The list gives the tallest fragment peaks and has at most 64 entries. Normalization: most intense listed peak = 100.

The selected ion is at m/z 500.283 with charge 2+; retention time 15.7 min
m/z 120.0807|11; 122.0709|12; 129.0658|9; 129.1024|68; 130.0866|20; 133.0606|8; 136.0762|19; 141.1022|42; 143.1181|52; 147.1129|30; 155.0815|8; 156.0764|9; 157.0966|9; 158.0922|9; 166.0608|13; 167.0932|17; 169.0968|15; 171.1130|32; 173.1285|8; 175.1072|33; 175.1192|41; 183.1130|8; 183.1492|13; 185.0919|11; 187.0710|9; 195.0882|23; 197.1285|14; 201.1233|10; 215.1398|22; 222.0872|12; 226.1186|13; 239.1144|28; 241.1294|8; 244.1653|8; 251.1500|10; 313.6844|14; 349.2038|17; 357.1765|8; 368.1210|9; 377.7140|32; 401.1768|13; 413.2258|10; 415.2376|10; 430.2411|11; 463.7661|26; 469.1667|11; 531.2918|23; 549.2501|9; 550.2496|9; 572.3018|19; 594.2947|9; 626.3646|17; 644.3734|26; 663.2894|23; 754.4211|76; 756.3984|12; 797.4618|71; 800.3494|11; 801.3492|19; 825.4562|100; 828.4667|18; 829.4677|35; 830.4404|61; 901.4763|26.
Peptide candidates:
#1 TRPTVAAGAVG (55%)
Neutral mass: 998.551 Da
Labelled peaks: y2-H2O 157.0966, y2 175.1072, b2-NH3 241.1294, b6++ 313.6844, b7++ 349.2038, b8++ 377.7140, b6 626.3646, b8 754.4211, a9 797.4618, b9 825.4562

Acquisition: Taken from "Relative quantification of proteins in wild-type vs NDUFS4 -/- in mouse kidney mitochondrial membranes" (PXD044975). The sample was obtained from Mus musculus. Conditions of this sample: material: kidney mitochondrial membranes; genotype: wild type; health: healthy; time: age 4-5 weeks. Digested with trypsin. The instrument was Q Exactive HF, and the fragmentation method was HCD.